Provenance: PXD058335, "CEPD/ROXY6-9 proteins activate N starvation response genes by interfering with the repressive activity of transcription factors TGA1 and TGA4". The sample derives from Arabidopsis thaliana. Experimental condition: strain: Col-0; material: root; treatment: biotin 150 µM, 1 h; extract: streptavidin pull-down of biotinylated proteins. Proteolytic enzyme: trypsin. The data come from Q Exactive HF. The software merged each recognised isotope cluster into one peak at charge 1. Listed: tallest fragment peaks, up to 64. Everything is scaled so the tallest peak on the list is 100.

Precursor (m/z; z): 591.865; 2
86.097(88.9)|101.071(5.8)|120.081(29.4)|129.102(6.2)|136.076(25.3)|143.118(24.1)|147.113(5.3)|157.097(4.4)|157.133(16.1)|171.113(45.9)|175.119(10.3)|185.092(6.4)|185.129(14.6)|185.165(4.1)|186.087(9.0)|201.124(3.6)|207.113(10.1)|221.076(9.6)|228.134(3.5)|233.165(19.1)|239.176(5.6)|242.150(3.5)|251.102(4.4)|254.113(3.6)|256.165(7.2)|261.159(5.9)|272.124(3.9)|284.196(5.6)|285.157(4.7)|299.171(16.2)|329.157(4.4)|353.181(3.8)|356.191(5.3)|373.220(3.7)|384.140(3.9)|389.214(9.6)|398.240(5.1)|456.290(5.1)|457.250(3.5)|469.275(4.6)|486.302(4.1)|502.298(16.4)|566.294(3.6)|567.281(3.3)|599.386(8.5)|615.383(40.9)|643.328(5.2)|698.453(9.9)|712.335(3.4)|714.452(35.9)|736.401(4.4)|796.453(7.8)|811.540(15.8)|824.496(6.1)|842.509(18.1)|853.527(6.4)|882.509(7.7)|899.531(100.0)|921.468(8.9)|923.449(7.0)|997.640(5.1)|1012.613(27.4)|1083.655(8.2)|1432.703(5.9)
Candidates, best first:
* VAIGQVLLS(fo)VR (80%)
Measured neutral mass: 1181.715 Da
Fragment annotation: L/I immonium 86.10, Q immonium 101.07, a_2 143.12, internal AI-CO 157.13, b_2 171.11, y_1 175.12, internal AI 185.13, internal GQ 186.09, internal QV 228.13, internal AIG 242.15, b_3 284.20, internal GQV 285.16, internal IGQ 299.17, y_3 389.21, internal IGQV 398.24, b_5 469.28, y_4 502.30, y_5 615.38, y_6 714.45, y_7-H2O 824.50, y_7 842.51, y_8-NH3 882.51, y_8 899.53, y_9 1012.61, y_10 1083.66